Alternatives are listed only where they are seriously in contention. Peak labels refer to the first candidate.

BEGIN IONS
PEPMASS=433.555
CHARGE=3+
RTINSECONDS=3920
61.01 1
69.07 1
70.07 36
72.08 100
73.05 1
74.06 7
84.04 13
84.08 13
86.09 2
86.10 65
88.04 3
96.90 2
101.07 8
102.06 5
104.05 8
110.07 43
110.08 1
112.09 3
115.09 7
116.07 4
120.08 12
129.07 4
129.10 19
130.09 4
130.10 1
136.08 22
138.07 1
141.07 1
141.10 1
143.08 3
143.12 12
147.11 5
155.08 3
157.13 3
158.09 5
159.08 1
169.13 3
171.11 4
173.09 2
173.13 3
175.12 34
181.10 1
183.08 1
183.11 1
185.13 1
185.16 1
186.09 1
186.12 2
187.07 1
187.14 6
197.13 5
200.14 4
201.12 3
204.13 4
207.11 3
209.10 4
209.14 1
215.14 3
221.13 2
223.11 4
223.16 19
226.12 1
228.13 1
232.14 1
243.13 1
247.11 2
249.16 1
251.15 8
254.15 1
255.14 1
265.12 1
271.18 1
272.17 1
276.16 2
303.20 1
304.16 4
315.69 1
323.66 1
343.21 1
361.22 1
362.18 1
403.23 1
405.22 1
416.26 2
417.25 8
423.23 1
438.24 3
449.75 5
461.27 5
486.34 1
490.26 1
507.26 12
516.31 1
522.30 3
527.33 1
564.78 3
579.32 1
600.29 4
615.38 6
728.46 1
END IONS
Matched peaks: 72.08 imm(V), 84.04 imm(Q-NH3), 86.10 imm(L/I), 88.04 imm(D), 101.07 imm(Q), 112.09 imm(R-NH3), 136.08 imm(Y), 143.12 a2, 158.09 y1-NH3, 159.08 internal AD-CO, 171.11 b2, 175.12 y1, 187.07 internal AD, 271.18 y2-NH3, 416.26 y3, 449.75 y6(2+), 507.26 y7(2+), 564.78 y8(2+), 579.32 y4, 600.29 y9(2+)
Call: VADDRYYQIR
How sure: very strong, 99%
Share of listed intensity explained: 48%; Bond coverage: 7 of 9; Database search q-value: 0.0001; Precursor neutral mass: 1297.643 Da

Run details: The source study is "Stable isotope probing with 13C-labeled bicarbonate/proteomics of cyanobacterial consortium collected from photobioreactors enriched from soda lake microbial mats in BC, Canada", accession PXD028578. Stable isotope probing with 13C-bicarbonate combined with metaproteomics was used to follow carbon transfer from the cyanobacterium Candidatus Phormidium alkaliphilum to heterotrophic members of an alkaliphilic soda-lake consortium. Cultures from a stirred photobioreactor received 2% 13C bicarbonate under a 16:8 h light:dark cycle. Samples were taken initially and at the end of each day and night over two days. Conditions of this sample: organism: cyanobacterial consortium (Candidatus Phormidium alkaliphilum with heterotrophic bacteria); material: cell pellet; treatment: 13C-bicarbonate (2% 13C); setting: stirred photobioreactor, 16:8 h light:dark. Peptides were produced with trypsin as the protease. Instrument: Q Exactive, HCD.